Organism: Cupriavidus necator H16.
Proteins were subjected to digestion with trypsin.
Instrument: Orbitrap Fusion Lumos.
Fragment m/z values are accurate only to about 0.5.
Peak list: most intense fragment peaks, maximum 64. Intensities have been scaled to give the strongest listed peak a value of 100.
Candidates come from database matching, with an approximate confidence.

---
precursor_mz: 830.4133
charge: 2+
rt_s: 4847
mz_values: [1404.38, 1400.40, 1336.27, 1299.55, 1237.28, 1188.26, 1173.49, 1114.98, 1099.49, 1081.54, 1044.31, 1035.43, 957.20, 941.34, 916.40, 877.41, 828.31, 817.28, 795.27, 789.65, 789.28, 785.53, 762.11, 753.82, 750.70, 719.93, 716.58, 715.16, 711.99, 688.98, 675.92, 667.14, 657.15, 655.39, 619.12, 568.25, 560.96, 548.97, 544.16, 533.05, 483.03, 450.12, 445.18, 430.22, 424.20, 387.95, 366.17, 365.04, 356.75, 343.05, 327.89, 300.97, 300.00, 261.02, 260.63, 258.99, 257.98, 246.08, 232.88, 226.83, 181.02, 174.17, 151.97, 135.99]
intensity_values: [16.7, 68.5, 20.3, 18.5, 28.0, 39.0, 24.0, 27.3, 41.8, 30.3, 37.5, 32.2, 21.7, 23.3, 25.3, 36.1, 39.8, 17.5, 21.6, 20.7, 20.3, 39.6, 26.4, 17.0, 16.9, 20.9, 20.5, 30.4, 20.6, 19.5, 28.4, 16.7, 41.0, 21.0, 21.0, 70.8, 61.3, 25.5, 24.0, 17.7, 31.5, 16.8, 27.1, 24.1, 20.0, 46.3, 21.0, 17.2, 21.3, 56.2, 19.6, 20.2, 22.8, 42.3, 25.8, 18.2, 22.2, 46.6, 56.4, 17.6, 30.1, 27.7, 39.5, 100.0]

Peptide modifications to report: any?
Yes, as follows: oxidation on M3 and oxidation on M10.

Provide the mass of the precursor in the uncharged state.
The value is 1658.812 Da, the product of (m/z − 1.00728) and 2.

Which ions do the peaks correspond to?
246.08  y(2)+
257.98  b(2)+
343.05  y(3)+
387.95  b(3)-NH3+
533.05  a(5)+
544.16  b(5)-NH3+
568.25  y(5)+
715.16  y(6)+
828.31  y(7)+
941.34  y(8)+
1099.49  y(10)+
1299.55  b(12)-H2O+

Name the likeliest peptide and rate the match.
QEM(ox)GVGTLLM(ox)PQPAR
Conf.: secure, 99%
Could also be: none in contention